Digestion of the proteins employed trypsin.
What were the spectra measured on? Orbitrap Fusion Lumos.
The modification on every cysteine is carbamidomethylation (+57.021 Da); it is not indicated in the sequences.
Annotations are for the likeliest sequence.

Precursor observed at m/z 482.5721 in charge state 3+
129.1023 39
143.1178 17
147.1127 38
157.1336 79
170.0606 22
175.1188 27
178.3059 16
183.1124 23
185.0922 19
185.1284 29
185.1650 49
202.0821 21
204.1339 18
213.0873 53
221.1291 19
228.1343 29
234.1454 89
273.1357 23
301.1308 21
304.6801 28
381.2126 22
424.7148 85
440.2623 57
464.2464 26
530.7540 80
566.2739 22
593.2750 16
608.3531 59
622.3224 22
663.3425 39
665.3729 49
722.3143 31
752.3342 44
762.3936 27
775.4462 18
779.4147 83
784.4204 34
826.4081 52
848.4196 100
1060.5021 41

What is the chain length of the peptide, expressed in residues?
A total of 13 residues.

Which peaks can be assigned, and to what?
147.1127 y1 +K; 622.3224 y5; 848.4196 y7 +PE; 424.7148 y7 2+; 1060.5021 y9 +PD; 530.7540 y9 2+; 566.2739 y10 2+ +A; 228.1343 b2 +IN; 129.1023 y1-H2O; 784.4204 y7-CH4SO

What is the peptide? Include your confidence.
INSAPDPEEAM(ox)KK
Probability correct: 99%

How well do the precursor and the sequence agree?
m/z calculated: 482.5695. Resulting error: +5.3 ppm.

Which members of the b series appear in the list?
b2.